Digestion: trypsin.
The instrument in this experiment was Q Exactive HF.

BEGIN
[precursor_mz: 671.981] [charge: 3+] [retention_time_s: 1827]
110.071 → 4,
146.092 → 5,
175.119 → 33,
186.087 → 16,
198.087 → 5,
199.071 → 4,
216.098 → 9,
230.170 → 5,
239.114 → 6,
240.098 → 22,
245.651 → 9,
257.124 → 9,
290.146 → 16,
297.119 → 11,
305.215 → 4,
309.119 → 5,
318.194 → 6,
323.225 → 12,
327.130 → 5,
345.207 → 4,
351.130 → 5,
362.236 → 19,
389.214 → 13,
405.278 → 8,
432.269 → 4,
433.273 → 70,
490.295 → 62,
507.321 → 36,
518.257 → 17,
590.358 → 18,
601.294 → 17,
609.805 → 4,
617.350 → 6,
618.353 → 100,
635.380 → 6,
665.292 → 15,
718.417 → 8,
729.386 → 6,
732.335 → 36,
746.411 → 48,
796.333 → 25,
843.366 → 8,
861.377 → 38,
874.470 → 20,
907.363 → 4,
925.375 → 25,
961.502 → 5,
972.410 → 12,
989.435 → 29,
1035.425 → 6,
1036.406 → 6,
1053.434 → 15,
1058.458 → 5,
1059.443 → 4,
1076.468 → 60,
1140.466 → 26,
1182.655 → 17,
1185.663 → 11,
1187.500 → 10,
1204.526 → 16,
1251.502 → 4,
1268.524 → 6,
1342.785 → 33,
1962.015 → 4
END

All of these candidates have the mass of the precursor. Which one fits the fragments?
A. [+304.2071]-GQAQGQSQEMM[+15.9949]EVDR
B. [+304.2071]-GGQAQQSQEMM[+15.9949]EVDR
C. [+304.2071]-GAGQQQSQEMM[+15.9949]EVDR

Select C ([+304.2071]-GAGQQQSQEMM[+15.9949]EVDR). For the b and y ions, the match counts are 15 for A, 15 for B and 17 for C.

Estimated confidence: 98%
Peak annotations: y1 175.119, y2 290.146, y3 389.214, y4 518.257, y5 665.292, y6 796.333, y7 925.375, y8 1053.434, y9 1140.466, y10 1268.524, b1 362.236, b2 433.273, b3 490.295, b4 618.353, b5 746.411, b6 874.470, b7 961.502, y5-64 601.294, y6-64 732.335, y7-64 861.377, y7-18 907.363, y8-64 989.435, y8-18 1035.425, y8-17 1036.406, y9-64 1076.468, y10-64 1204.526, y10-17 1251.502, b5-17 729.386, a2 405.278, a4 590.358, a5 718.417, int. GQ 186.087, int. QS-18 198.087, int. QS 216.098, int. QQ 257.124, tag ion 305.215